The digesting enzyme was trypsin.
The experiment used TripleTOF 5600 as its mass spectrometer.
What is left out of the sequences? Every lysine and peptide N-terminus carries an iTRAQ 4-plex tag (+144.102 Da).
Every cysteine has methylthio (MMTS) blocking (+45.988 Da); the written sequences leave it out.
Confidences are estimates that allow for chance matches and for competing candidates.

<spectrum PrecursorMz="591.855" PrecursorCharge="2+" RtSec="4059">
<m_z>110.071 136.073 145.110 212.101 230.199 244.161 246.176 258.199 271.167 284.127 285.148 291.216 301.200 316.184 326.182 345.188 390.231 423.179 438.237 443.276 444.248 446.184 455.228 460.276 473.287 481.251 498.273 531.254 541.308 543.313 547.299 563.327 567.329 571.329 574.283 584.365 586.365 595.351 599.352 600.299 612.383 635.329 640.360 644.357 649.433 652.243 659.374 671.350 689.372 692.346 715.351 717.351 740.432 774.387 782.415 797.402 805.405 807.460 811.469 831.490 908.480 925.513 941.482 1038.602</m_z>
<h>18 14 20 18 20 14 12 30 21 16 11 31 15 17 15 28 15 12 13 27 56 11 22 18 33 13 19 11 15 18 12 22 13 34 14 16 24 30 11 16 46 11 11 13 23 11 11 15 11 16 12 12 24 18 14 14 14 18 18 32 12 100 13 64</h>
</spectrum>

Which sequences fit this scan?
LNAQPNILR [0.99]

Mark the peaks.
| m/z | ion |
|---|---|
| 230.199 | a1 |
| 443.276 | b3 |
| 571.329 | b4 |
| 595.351 | y5-NH3 |
| 612.383 | y5 |
| 740.432 | y6 |
| 782.415 | b6 |
| 811.469 | y7 |
| 908.480 | y8-NH3 |
| 925.513 | y8 |

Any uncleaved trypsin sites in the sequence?
Missed cleavages: none.

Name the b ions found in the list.
b3, b4 and b6.

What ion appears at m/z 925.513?
Ion: y8. m/z: 925.513. Corresponds to the last 8 residues (NAQPNILR), charge 1+.